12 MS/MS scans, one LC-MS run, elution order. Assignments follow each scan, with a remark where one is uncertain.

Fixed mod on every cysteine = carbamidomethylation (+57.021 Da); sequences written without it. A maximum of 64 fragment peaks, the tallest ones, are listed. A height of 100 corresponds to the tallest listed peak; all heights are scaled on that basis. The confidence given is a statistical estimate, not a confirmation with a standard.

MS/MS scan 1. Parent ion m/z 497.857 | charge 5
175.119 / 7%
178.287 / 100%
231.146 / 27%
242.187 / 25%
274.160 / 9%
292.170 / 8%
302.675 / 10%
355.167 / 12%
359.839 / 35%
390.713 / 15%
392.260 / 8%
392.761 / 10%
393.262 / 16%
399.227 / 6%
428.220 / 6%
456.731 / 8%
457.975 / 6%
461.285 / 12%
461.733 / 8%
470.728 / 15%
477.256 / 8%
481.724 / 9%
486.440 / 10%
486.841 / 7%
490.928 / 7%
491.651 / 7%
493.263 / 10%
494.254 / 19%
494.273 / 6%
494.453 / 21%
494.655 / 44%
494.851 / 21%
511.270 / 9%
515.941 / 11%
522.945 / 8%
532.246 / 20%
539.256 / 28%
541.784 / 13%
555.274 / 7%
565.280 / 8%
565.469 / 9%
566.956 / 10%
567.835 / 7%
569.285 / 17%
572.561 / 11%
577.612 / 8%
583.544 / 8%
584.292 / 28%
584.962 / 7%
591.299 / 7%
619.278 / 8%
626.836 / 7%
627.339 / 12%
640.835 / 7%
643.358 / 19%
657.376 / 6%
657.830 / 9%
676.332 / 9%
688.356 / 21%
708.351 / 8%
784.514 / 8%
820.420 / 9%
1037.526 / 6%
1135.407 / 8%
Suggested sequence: IRFPEHCGIGIKPCSEE[Methyl]GTKR [0.65]; IRFPEHCGIGIKPCSE[Methyl]EGTKR [0.20]
The peaks do not settle the modification site.
Protein: Isocitrate dehydrogenase [NADP] (icd, P08200)
Protein's organism: Escherichia coli
Interpreted peaks (first sequence): 175.119 y1 +R, 461.285 y4 +GTK, 231.146 y4²⁺, 302.675 y5²⁺ +E[Methyl], 820.420 y7 +SE, 539.256 y9²⁺ +PC, 359.839 y9³⁺, 688.356 y12²⁺ +GIK, 515.941 y14³⁺ +GI, 569.285 y15³⁺ +C, 643.358 b5, 390.713 b6²⁺ +H, 470.728 b7²⁺ +C, 584.292 b10²⁺ +GIG, 640.835 b11²⁺ +I, 584.962 b15³⁺, 481.724 y8-H2O²⁺, 494.254 p-H2O⁵⁺, 494.453 p-NH3⁵⁺, 494.655 p-NH3⁵⁺ M+1, 494.851 p-NH3⁵⁺ M+2

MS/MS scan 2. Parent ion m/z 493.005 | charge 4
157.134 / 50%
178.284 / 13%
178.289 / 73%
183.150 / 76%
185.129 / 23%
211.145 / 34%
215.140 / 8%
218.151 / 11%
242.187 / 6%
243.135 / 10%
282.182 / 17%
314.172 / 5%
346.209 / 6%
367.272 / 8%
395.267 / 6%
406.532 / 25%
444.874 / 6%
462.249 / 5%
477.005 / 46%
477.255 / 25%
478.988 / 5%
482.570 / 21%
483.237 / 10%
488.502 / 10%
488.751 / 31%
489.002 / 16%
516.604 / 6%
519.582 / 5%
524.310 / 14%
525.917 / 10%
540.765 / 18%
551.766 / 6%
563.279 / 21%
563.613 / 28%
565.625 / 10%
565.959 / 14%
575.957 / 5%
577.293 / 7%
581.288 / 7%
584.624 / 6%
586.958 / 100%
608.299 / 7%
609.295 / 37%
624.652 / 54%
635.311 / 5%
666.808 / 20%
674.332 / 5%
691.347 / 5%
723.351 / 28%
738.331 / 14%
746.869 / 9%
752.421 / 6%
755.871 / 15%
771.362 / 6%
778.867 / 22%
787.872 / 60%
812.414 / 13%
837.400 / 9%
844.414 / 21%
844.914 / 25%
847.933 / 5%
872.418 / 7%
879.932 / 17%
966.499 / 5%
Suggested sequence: PLAIELDHDKVM[Oxidation]NMQAK [0.85]; PLAIELDHDKVMNM[Oxidation]QAK [0.15]
The peaks do not settle the modification site.
Formula: C84H141N23O27S2
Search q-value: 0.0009
Protein: Large ribosomal subunit protein bL25 (rplY, P68919)
Protein's organism: Escherichia coli
Interpreted peaks (first sequence): 218.151 y2 +AK, 346.209 y3 +Q, 477.255 y4 +M, 738.331 y6 +M[Oxidation]N, 837.400 y7 +V, 540.765 y9²⁺ +DK, 609.295 y10²⁺ +H, 406.532 y10³⁺, 666.808 y11²⁺ +D, 444.874 y11³⁺, 723.351 y12²⁺ +L, 482.570 y12³⁺, 787.872 y13²⁺ +E, 844.414 y14²⁺ +I, 563.279 y14³⁺, 879.932 y15²⁺ +A, 586.958 y15³⁺, 624.652 y16³⁺ +L, 211.145 b2 +PL, 282.182 b3 +A, 395.267 b4 +I, 524.310 b5 +E, 752.421 b7 +LD, 584.624 b15³⁺, 608.299 b16³⁺ +A, 674.332 y6-CH4SO, 577.293 y10-CH4SO²⁺, 691.347 y12-CH4SO²⁺, 755.871 y13-CH4SO²⁺, 778.867 y13-H2O²⁺, 812.414 y14-CH4SO²⁺, 847.933 y15-CH4SO²⁺, 183.150 a2, 367.272 a4, 477.005 p-CH4SO⁴⁺, 488.502 p-H2O⁴⁺, 488.751 p-NH3⁴⁺, 157.134 int(LA-CO), 185.129 int(LA), 215.140 int(IE-CO), 243.135 int(IE), 314.172 int(AIE), 489.002 p-NH3⁴⁺ M+1, 563.613 y14³⁺ M+1, 844.914 y14²⁺ M+1

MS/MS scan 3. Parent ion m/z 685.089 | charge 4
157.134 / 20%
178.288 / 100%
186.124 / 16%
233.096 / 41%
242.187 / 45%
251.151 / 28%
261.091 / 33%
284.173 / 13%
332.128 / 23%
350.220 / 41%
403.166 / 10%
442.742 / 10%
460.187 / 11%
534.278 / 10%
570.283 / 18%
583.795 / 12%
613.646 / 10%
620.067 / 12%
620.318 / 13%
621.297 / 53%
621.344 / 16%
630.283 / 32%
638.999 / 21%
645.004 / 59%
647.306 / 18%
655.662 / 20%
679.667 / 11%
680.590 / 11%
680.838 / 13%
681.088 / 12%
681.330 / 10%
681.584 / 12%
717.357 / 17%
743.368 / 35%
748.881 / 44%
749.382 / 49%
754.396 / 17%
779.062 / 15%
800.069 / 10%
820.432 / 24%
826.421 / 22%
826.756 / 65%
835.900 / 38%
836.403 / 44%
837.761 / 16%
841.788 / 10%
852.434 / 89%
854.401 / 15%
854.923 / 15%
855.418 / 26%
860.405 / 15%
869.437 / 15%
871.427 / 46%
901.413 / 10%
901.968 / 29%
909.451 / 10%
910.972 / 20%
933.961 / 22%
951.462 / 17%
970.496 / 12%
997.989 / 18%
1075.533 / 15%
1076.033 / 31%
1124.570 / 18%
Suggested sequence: MEAAGKPTDKPN[Deamidated]LVCGPVQICWHK [0.98]
Formula: C119H189N33O35S3
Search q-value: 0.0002
Interpreted peaks: 284.173 y2 +HK, 630.283 y4 +CW, 743.368 y5 +I, 871.427 y6 +Q, 970.496 y7 +V, 534.278 y8²⁺ +P, 1124.570 y9 +G, 748.881 y12²⁺ +LVC, 854.923 y14²⁺ +PN[Deamidated], 570.283 y14³⁺, 1075.533 y18²⁺, 717.357 y18³⁺, 779.062 y20³⁺ +GK, 826.421 y22³⁺ +AA, 620.067 y22⁴⁺, 869.437 y23³⁺ +E, 261.091 b2 +ME, 332.128 b3 +A, 403.166 b4 +A, 460.187 b5 +G, 901.413 b9, 621.297 b12²⁺ +KPN[Deamidated], 835.900 b16²⁺, 933.961 b18²⁺ +PV, 997.989 b19²⁺ +Q, 854.401 y6-NH3, 233.096 a2, 680.590 p-H2O⁴⁺, 680.838 p-NH3⁴⁺, 620.318 y22⁴⁺ M+1, 681.088 p-NH3⁴⁺ M+1, 749.382 y12²⁺ M+1, 826.756 y22³⁺ M+1, 836.403 b16²⁺ M+1, 855.418 y14²⁺ M+1, 1076.033 y18²⁺ M+1

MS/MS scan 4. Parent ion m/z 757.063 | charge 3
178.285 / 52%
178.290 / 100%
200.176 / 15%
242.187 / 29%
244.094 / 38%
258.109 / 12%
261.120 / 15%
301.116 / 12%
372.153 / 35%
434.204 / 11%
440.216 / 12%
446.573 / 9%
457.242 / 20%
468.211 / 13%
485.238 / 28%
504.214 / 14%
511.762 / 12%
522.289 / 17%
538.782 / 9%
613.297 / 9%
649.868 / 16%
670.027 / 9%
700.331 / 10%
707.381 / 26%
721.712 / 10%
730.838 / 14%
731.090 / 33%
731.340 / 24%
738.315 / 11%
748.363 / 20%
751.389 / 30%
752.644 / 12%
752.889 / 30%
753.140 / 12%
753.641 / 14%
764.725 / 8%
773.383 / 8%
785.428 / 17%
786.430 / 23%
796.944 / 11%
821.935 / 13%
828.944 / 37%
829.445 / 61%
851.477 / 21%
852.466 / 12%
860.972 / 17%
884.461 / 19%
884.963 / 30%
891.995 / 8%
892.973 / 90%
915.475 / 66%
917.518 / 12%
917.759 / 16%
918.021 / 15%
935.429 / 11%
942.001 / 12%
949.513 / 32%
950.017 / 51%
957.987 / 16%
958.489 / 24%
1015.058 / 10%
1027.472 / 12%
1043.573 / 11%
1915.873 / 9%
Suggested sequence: AGDQIQSGVDAAIKPGNTLPM[Oxidation]R[Methyl] [0.30]; AGDQIQSGVDAAIKP[Oxidation]GNTLPMR[Methyl] [0.05]
The peaks do not settle the modification site.
Interpreted peaks (first sequence): 915.475 y8, 1043.573 y9 +K, 522.289 y9²⁺, 649.868 y12²⁺ +AAI, 707.381 y13²⁺ +D, 785.428 y15²⁺ +GV, 828.944 y16²⁺ +S, 892.973 y17²⁺ +Q, 949.513 y18²⁺ +I, 244.094 b3 +AGD, 372.153 b4 +Q, 485.238 b5 +I, 613.297 b6 +Q, 700.331 b7 +S, 851.477 y8-CH4SO, 796.944 y16-CH4SO²⁺, 860.972 y17-CH4SO²⁺, 884.461 y17-NH3²⁺, 917.518 y18-CH4SO²⁺, 468.211 b5-NH3, 457.242 a5, 751.389 p-NH3³⁺, 258.109 int(DAA), 301.116 int(GDQ), 829.445 y16²⁺ M+1, 884.963 y17-NH3²⁺ M+1, 918.021 y18-CH4SO²⁺ M+1, 950.017 y18²⁺ M+1

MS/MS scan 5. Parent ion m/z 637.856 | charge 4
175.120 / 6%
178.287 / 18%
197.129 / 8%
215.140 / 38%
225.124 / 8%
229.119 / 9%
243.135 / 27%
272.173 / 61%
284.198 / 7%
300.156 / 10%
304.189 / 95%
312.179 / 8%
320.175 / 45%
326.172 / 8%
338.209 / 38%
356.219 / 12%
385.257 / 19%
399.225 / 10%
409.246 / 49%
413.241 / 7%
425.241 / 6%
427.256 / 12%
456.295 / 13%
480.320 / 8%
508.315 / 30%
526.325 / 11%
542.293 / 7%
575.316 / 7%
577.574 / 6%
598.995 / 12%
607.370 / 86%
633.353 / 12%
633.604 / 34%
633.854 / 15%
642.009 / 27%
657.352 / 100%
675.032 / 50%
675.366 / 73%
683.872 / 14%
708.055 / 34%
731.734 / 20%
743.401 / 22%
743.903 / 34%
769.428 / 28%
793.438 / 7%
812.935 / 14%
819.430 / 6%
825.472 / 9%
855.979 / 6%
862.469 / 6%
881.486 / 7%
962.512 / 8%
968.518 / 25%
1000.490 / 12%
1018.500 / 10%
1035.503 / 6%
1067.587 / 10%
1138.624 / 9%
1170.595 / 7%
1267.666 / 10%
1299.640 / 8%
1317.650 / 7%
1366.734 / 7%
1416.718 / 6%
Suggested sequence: none found

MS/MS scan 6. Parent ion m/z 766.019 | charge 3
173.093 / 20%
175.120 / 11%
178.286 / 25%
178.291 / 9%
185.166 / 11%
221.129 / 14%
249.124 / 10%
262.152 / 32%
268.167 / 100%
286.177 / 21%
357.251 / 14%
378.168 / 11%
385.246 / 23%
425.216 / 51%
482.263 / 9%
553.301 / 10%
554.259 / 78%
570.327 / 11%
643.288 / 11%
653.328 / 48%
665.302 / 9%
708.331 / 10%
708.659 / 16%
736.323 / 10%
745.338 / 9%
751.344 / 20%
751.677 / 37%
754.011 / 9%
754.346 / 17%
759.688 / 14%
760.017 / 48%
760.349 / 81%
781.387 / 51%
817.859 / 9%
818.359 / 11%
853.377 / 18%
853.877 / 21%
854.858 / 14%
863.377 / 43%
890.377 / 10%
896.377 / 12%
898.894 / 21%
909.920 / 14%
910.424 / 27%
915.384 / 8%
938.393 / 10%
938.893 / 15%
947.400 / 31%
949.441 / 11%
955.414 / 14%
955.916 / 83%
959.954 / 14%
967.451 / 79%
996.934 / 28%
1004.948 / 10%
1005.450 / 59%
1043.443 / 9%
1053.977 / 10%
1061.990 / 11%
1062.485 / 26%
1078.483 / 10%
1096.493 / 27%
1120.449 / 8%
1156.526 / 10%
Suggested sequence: ATIVNAGSSDFLEGEQVEYSR plus an aluminium ion in place of three protons (+23.958 Da), site not determined [0.90]
Protein: DNA-directed RNA polymerase subunit beta' (rpoC, P0A8T8)
Protein's organism: Escherichia coli
Interpreted peaks: 175.120 y1 +R, 262.152 y2 +S, 425.216 y3 +Y, 554.259 y4 +E, 653.328 y5 +V, 781.387 y6 +Q, 910.424 y7 +E, 967.451 y8 +G, 1096.493 y9 +E, 1062.485 y19²⁺, 708.659 y19³⁺, 173.093 b2 +AT, 286.177 b3 +I, 385.246 b4 +V, 570.327 b6 +NA, 949.441 y8-H2O, 1078.483 y9-H2O, 854.858 y15-H2O²⁺, 890.377 y16-H2O²⁺, 947.400 y17-H2O²⁺, 996.934 y18-H2O²⁺, 1053.977 y19-NH3²⁺, 268.167 b3-H2O, 482.263 b5-NH3, 553.301 b6-NH3, 357.251 a4, 760.017 p-H2O³⁺, 760.349 p-NH3³⁺

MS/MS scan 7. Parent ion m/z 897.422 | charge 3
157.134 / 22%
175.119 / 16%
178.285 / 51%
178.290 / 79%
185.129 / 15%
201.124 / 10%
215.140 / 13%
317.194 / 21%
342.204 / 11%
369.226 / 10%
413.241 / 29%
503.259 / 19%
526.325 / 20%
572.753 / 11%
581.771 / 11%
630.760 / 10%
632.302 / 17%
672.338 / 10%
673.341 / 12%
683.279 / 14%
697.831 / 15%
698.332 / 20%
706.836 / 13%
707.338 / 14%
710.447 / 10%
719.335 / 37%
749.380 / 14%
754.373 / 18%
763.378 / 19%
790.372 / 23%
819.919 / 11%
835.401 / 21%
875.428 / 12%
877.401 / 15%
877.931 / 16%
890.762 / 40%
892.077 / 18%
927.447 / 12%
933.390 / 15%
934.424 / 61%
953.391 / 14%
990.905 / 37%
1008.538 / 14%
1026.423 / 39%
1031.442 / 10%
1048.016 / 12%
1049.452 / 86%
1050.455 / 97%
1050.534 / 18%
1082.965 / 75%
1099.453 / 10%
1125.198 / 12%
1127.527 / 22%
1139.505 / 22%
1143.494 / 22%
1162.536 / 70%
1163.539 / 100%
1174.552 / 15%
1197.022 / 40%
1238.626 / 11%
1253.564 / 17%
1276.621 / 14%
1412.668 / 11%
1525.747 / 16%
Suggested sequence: ALLDILADEKENGPE[Methyl]DTTQDDDMK [0.20]; ALLDILADEKENGPED[Methyl]TTQDDDMK [0.10]; ALLDILADE[Methyl]KENGPEDTTQDDDMK [0.05]; ALLDILADEKE[Methyl]NGPEDTTQDDDMK [0.05]
The peaks do not settle the modification site.
Interpreted peaks (first sequence): 953.391 y8, 683.279 y12²⁺, 933.390 y16²⁺, 990.905 y17²⁺ +D, 1026.423 y18²⁺ +A, 1082.965 y19²⁺ +L, 1139.505 y20²⁺ +I, 1197.022 y21²⁺ +D, 1253.564 y22²⁺ +L, 185.129 b2 +AL, 413.241 b4 +LD, 526.325 b5 +I, 710.447 b7 +LA, 157.134 a2, 342.204 int(LLD)

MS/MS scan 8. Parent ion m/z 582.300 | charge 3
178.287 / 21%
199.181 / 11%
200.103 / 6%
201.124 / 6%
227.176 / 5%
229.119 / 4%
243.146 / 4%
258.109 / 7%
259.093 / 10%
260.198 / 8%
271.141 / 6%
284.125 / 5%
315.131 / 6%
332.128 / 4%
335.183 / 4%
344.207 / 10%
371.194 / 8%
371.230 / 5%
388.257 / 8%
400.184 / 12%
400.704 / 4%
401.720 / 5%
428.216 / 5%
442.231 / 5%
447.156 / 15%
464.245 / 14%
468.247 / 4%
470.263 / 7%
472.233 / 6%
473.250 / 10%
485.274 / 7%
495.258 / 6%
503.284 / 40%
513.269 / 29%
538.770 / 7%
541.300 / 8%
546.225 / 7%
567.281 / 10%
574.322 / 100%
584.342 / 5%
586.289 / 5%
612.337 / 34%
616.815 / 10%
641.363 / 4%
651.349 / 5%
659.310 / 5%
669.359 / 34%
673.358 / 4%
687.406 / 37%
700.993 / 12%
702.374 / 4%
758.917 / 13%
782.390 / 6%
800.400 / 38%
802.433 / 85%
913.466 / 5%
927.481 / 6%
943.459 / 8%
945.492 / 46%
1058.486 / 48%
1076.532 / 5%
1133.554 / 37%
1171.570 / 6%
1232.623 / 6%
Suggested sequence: AAGAELVGME[Methyl]DLADQIK [0.90]
Formula: C74H125N19O27S
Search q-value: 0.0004
Protein: Large ribosomal subunit protein uL1 (rplA, P0A7L2)
Protein's organism: Escherichia coli
Interpreted peaks: 260.198 y2 +IK, 388.257 y3 +Q, 503.284 y4 +D, 574.322 y5 +A, 687.406 y6 +L, 344.207 y6²⁺, 802.433 y7 +D, 401.720 y7²⁺, 945.492 y8 +E[Methyl], 473.250 y8²⁺, 1076.532 y9 +M, 538.770 y9²⁺, 1133.554 y10 +G, 567.281 y10²⁺, 1232.623 y11 +V, 616.815 y11²⁺, 673.358 y12²⁺ +L, 200.103 b3 +AAG, 271.141 b4 +A, 400.184 b5 +E, 513.269 b6 +L, 612.337 b7 +V, 669.359 b8 +G, 800.400 b9 +M, 943.459 b10 +E[Methyl], 1058.486 b11 +D, 1171.570 b12 +L, 371.230 y3-NH3, 485.274 y4-H2O, 927.481 y8-H2O, 464.245 y8-H2O²⁺, 495.258 b6-H2O, 651.349 b8-H2O, 782.390 b9-H2O, 243.146 a4, 584.342 a7, 641.363 a8, 201.124 int(DL-CO), 229.119 int(DL), 258.109 int(GAE), 259.093 int(E[Methyl]D), 315.131 int(ADQ), 332.128 int(GME[Methyl]), 371.194 int(GAEL), 428.216 int(LADQ), 447.156 int(GME[Methyl]D)

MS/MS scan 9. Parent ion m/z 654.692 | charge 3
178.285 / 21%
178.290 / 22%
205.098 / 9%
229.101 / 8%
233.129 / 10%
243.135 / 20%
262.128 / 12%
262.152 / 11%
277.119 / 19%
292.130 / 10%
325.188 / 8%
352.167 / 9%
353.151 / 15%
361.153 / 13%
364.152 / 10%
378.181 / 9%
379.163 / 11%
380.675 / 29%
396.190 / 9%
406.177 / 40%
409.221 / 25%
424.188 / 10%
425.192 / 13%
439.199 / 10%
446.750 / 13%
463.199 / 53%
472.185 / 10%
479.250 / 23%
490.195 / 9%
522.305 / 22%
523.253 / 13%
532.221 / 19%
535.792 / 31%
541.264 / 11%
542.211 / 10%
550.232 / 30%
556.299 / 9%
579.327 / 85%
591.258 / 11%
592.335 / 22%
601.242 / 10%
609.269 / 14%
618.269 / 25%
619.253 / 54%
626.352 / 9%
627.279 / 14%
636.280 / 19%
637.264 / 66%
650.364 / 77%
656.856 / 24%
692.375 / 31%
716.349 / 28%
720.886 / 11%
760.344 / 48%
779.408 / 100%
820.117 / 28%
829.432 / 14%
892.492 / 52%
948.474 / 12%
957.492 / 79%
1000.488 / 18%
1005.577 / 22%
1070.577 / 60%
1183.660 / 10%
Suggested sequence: KDLSE[Methyl]ELQILEAGLFSR [0.35]; KDLSEE[Methyl]LQILEAGLFSR [0.35]; KD[Methyl]LSEELQILEAGLFSR [0.15]
The peaks do not settle the modification site.
Protein: DNA-directed RNA polymerase subunit beta (rpoB, P0A8V4)
Protein's organism: Escherichia coli
Interpreted peaks (first sequence): 262.152 y2 +SR, 409.221 y3 +F, 522.305 y4 +L, 579.327 y5 +G, 650.364 y6 +A, 779.408 y7 +E, 892.492 y8 +L, 446.750 y8²⁺, 1005.577 y9 +I, 716.349 b6, 829.432 b7 +L, 957.492 b8 +Q, 479.250 b8²⁺, 1070.577 b9 +I, 535.792 b9²⁺, 1183.660 b10 +L, 592.335 b10²⁺, 656.856 b11²⁺ +E, 692.375 b12²⁺ +A, 720.886 b13²⁺ +G, 243.135 int(EL)

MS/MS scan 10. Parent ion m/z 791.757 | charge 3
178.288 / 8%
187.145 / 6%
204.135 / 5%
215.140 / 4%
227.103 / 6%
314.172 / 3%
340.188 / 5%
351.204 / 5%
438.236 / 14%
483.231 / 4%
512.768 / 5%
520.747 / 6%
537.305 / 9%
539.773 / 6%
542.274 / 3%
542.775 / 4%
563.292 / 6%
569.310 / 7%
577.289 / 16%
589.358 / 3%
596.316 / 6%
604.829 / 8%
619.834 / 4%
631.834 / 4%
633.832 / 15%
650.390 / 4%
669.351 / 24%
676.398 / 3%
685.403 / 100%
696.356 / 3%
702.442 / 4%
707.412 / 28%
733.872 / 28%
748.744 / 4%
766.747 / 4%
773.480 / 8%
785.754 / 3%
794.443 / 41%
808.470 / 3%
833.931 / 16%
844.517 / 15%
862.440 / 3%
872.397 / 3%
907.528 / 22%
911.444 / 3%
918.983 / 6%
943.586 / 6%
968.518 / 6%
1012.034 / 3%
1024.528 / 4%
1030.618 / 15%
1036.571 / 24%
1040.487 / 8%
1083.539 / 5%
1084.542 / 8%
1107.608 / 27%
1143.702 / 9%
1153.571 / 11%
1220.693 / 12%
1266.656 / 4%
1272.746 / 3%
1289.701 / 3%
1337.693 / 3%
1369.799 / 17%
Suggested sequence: no reliable match

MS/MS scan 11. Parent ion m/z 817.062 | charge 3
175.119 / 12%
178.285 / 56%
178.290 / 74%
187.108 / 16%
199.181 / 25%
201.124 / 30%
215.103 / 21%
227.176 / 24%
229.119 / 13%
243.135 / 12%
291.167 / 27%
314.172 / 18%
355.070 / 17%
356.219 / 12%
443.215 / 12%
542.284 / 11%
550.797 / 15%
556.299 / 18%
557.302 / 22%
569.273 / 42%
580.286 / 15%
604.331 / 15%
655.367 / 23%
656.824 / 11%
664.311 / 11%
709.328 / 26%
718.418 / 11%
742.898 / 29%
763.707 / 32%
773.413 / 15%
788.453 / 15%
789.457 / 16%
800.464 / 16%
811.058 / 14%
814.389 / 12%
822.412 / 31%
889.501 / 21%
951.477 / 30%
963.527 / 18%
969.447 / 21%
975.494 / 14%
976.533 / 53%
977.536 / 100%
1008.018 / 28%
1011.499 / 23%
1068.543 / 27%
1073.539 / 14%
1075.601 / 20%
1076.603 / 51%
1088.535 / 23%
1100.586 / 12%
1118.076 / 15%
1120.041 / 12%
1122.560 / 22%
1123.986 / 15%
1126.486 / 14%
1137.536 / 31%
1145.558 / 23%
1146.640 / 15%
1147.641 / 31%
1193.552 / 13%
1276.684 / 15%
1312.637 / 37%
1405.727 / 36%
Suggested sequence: DIVYFHSLFW[Trp->Kynurenin]PAM[Oxidation]LEGSNFR [0.40]
Interpreted peaks: 175.119 y1 +R, 580.286 y5, 709.328 y6 +E, 822.412 y7 +L, 969.447 y8 +M[Oxidation], 1137.536 y10 +PA, 569.273 y10²⁺, 664.311 y11²⁺ +W[Trp->Kynurenin], 229.119 b2 +DI, 975.494 b8, 1122.560 b9 +F, 1312.637 b10 +W[Trp->Kynurenin], 656.824 b10²⁺, 814.389 b13²⁺ +PAM[Oxidation], 1073.539 y10-CH4SO, 201.124 a2, 811.058 p-H2O³⁺

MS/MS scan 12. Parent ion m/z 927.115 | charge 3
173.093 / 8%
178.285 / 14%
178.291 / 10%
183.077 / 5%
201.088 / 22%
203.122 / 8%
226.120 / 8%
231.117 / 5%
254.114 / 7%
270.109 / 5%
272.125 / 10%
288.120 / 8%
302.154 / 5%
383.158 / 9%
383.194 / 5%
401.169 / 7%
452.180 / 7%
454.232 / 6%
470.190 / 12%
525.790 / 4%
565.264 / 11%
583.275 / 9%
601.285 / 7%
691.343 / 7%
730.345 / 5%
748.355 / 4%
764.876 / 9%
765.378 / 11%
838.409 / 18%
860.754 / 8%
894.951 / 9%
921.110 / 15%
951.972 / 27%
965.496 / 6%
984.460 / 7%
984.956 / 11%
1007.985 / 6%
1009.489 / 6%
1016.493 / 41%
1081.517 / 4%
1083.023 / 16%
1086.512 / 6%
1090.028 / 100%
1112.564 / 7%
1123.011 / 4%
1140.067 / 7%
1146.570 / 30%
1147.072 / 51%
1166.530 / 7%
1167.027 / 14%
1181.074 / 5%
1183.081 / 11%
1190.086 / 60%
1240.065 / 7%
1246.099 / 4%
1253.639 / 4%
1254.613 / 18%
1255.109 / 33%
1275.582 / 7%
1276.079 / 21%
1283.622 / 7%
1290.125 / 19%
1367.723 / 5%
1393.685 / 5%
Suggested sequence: EAAESLFENLFFSEDR[Methyl]YDLSAVGR [0.35]; EAAESLFENLFFSEDRYD[Methyl]LSAVGR [0.30]; EAAESLFENLFFSE[Methyl]DRYDLSAVGR [0.10]
The peaks do not settle the modification site.
Interpreted peaks (first sequence): 525.790 y9²⁺, 691.343 y12²⁺ +SED, 764.876 y13²⁺ +F, 838.409 y14²⁺ +F, 894.951 y15²⁺ +L, 951.972 y16²⁺ +N, 1016.493 y17²⁺ +E, 1090.028 y18²⁺ +F, 1146.570 y19²⁺ +L, 1190.086 y20²⁺ +S, 1254.613 y21²⁺ +E, 1290.125 y22²⁺ +A, 201.088 b2 +EA, 272.125 b3 +A, 401.169 b4 +E, 601.285 b6 +SL, 748.355 b7 +F, 1007.985 y17-NH3²⁺, 1081.517 y18-NH3²⁺, 1181.074 y20-H2O²⁺, 1246.099 y21-NH3²⁺, 183.077 b2-H2O, 254.114 b3-H2O, 383.158 b4-H2O, 470.190 b5-H2O, 583.275 b6-H2O, 730.345 b7-H2O, 1086.512 b10-H2O, 173.093 a2, 921.110 p-H2O³⁺, 270.109 int(AES-H2O), 288.120 int(AES), 765.378 y13²⁺ M+1, 1147.072 y19²⁺ M+1, 1255.109 y21²⁺ M+1

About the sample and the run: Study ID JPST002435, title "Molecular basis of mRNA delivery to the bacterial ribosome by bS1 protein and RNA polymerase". Sample: Escherichia coli. Sample conditions: fraction: peptide SEC fraction 8. Proteins were subjected to digestion with trypsin. Instrument: Orbitrap Fusion Lumos; fragmentation: HCD.